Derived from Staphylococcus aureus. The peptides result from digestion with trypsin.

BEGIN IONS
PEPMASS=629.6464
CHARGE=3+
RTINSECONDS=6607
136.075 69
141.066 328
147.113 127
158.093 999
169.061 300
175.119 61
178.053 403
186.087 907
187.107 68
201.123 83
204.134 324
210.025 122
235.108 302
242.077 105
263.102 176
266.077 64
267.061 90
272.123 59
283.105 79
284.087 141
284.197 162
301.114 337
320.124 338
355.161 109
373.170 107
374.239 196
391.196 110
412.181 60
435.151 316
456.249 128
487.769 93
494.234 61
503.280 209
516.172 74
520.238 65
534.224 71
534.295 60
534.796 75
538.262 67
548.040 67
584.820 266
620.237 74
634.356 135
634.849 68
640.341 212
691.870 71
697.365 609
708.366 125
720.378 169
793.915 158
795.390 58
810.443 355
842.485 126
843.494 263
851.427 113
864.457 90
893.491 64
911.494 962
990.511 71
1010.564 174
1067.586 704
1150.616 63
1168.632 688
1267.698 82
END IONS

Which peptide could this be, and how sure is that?
NADFGDVTGVTLGHEGIGK, probability 99%

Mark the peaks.
y1 = 147.113, y2 = 204.134, y4 = 374.239, y5 = 503.280, y6 = 640.341, y7 = 697.365, y8 = 810.443, y9 = 911.494, y9++ = 456.249, y10 = 1010.564, y11 = 1067.586, y11++ = 534.295, y12 = 1168.632, y12++ = 584.820, y13 = 1267.698, y13++ = 634.356, y14++ = 691.870, y15++ = 720.378, y16++ = 793.915, y17++ = 851.427, b2 = 186.087, b3 = 301.114, b6 = 620.237, y2-NH3 = 187.107, y9-H2O = 893.491, y12-H2O = 1150.616, b2-NH3 = 169.061, b3-H2O = 283.105, b3-NH3 = 284.087, a2 = 158.093, internal VT = 201.123, internal DF-CO = 235.108, internal DF = 263.102, internal GDV = 272.123, internal DFG = 320.124, internal GDVT = 373.170, internal DFGD = 435.151, y11++ M+1 = 534.796